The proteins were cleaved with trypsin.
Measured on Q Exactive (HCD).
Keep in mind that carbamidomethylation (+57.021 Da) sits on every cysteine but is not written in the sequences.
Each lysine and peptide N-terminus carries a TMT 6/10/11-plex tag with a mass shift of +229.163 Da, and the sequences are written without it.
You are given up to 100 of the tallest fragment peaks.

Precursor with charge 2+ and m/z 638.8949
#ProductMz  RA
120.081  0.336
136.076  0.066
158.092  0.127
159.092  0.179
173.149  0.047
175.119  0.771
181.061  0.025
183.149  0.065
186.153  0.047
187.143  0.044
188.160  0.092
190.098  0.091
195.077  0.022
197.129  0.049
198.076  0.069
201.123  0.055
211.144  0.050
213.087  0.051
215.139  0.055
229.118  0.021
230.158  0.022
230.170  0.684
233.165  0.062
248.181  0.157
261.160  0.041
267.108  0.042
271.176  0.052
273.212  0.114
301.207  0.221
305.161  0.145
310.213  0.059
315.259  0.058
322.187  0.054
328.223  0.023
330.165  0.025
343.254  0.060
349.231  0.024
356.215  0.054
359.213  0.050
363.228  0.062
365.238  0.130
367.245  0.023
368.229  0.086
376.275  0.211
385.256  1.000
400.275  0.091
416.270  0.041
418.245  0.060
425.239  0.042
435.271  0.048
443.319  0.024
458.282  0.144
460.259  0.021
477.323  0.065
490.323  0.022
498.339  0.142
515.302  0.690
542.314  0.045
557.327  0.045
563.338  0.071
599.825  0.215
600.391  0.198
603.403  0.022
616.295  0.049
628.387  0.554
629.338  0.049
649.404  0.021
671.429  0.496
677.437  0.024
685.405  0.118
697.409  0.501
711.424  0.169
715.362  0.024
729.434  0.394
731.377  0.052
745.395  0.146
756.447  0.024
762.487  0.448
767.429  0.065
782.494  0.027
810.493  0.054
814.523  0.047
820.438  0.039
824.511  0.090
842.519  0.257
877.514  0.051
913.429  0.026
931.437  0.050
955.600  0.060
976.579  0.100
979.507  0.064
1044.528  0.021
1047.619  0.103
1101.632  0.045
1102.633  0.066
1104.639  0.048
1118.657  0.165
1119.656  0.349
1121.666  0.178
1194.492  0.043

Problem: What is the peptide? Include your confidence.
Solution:
#1 AVDITLLFR (0.99)

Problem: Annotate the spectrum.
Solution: 175.119: y1 +R | 322.187: y2 +F | 435.271: y3 +L | 649.404: y5 +TL | 762.487: y6 +I | 877.514: y7 +D | 976.579: y8 +V | 301.207: b1 +A | 400.275: b2 +V | 515.302: b3 +D | 628.387: b4 +I | 729.434: b5 +T | 842.519: b6 +L | 955.600: b7 +L | 158.092: y1-NH3 | 305.161: y2-NH3 | 418.245: y3-NH3 | 711.424: b5-H2O | 824.511: b6-H2O | 273.212: a1 | 600.391: a4 | 814.523: a6 | 310.213: int. ITL-H2O | 328.223: int. ITL | 330.165: int. DIT | 120.081: immonium F | 230.170: tag ion
Another precursor seems to contribute: SVFFGPDFITVTK [z=3] - 376.275: y1 | 416.270: b2 | 477.323: y2 | 563.338: b3 | 677.437: y4 | 767.429: b5 | 979.507: b7